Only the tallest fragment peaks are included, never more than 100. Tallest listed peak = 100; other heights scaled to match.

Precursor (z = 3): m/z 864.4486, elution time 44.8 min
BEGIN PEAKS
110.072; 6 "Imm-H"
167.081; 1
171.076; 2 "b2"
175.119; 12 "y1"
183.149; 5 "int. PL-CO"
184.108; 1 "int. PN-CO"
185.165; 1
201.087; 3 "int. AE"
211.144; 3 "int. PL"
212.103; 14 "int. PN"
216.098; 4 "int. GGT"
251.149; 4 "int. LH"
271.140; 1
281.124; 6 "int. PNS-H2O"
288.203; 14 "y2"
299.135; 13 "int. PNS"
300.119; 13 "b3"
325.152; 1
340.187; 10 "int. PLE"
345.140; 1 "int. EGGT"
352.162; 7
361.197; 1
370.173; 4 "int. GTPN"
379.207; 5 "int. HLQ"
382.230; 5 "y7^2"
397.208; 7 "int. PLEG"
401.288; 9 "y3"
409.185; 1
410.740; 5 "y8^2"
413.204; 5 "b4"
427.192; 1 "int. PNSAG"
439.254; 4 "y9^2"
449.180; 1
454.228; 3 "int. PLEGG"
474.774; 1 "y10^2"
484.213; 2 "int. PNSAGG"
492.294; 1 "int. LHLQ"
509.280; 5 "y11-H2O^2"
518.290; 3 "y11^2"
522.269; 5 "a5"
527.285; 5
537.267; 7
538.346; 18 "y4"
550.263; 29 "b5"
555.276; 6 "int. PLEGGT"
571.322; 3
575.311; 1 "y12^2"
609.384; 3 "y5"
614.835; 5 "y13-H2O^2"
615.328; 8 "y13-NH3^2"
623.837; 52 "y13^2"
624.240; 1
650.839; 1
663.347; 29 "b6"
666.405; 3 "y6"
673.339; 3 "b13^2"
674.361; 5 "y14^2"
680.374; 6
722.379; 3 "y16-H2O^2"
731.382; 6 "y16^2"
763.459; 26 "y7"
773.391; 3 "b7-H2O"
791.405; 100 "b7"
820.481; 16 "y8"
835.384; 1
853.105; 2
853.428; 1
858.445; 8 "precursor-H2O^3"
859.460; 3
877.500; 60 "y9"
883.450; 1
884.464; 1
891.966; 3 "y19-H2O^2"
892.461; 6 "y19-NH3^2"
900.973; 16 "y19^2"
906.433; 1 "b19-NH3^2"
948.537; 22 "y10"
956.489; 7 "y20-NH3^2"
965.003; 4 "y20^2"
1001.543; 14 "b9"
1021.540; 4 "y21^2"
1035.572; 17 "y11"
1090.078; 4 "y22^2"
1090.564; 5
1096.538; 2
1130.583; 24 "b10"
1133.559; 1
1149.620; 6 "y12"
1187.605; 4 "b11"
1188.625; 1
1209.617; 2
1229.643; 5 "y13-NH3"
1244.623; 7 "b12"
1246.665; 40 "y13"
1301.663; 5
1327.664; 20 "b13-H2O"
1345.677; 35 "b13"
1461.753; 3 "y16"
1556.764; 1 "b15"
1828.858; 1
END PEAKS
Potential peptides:
- (+42.01)-GAELHLQPLEGGTPNSAGGPGAHILR - 0.99
Calculated monoisotopic mass: 2590.3252 Da | Cleavages seen: 23 of 25 | Protein match: A disintegrin and metalloproteinase with thrombospondin motifs 4 (ADAMTS4, O75173) | Protein's organism: Homo sapiens | Neutral mass: 2590.324 Da | Stretches of unproven order: G1-A2, P8-L9

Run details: Taxon: Homo sapiens. Digest: trypsin. Fragmentation was done with HCD.